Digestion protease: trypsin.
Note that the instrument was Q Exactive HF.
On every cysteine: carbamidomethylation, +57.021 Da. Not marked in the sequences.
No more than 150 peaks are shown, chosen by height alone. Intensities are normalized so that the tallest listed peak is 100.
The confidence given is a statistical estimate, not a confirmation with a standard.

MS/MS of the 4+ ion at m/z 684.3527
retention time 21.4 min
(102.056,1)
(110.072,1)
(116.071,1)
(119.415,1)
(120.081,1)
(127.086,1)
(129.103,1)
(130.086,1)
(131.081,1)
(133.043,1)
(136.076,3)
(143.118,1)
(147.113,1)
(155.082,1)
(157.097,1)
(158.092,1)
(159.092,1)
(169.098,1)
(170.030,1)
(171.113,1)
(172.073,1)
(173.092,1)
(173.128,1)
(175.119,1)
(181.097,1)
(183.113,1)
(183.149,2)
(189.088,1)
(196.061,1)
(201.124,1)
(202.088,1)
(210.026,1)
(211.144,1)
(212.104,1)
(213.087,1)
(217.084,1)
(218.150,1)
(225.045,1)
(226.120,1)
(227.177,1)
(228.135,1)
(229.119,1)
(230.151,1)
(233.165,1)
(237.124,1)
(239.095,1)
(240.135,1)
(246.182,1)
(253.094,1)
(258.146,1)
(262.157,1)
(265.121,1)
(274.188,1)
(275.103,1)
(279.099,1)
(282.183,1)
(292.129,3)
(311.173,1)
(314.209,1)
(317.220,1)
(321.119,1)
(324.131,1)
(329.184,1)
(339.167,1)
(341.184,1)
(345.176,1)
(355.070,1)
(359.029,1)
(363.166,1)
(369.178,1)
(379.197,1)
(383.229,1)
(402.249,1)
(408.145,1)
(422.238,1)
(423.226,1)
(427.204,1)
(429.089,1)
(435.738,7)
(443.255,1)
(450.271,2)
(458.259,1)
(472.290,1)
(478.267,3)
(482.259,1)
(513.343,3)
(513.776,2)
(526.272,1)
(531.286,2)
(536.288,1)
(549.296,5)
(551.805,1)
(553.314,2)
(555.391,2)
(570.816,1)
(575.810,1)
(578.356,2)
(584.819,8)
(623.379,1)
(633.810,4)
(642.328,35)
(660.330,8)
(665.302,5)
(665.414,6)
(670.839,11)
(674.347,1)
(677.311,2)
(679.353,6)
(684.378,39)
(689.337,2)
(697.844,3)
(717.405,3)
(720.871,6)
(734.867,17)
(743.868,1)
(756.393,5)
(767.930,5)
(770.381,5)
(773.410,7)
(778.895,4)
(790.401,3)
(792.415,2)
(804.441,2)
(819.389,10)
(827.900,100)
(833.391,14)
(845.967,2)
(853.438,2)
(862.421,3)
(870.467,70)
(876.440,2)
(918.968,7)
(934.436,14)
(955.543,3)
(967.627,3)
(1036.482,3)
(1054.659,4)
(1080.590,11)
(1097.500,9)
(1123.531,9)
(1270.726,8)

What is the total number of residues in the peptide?
Length: 25 residues.

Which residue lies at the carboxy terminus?
Arginine, written R.

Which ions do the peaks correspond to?
m/z 175.119: y1 +R
m/z 274.188: y2 +V
m/z 402.249: y3 +Q
m/z 531.286: y4 +E
m/z 660.330: y5 +E
m/z 773.410: y6 +L
m/z 870.467: y7 +P
m/z 435.738: y7++
m/z 1080.590: y9 +PI
m/z 513.776: b9++
m/z 549.296: b10++ +A
m/z 584.819: b11++ +A
m/z 642.328: b12++ +D
m/z 670.839: b13++ +G
m/z 734.867: b14++ +Q
m/z 770.381: b15++ +A
m/z 827.900: b16++ +D
m/z 158.092: y1-NH3
m/z 756.393: y6-NH3
m/z 853.438: y7-NH3
m/z 575.810: b11-H2O++
m/z 633.810: b12-NH3++
m/z 819.389: b16-NH3++
m/z 127.086: internal PG-CO
m/z 155.082: internal PG
m/z 183.149: internal PI-CO
m/z 211.144: internal PI
m/z 213.087: internal DP
m/z 226.120: internal PGA
m/z 228.135: internal QV
m/z 423.226: internal DPIP
m/z 102.056: imm(E)
m/z 136.076: imm(Y)

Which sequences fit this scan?
RYVPRPGAEAADGQADPIPLEEQVR
Reliability: 0.99

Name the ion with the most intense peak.
m/z: 827.900 | Ion: b16++ | Description: the first 16 residues (RYVPRPGAEAADGQAD), charge 2+

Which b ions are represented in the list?
b9, b10, b11, b12, b13, b14, b15 and b16.

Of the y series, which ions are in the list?
y1, y2, y3, y4, y5, y6, y7 and y9.

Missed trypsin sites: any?
The number of missed sites is 1: after R1.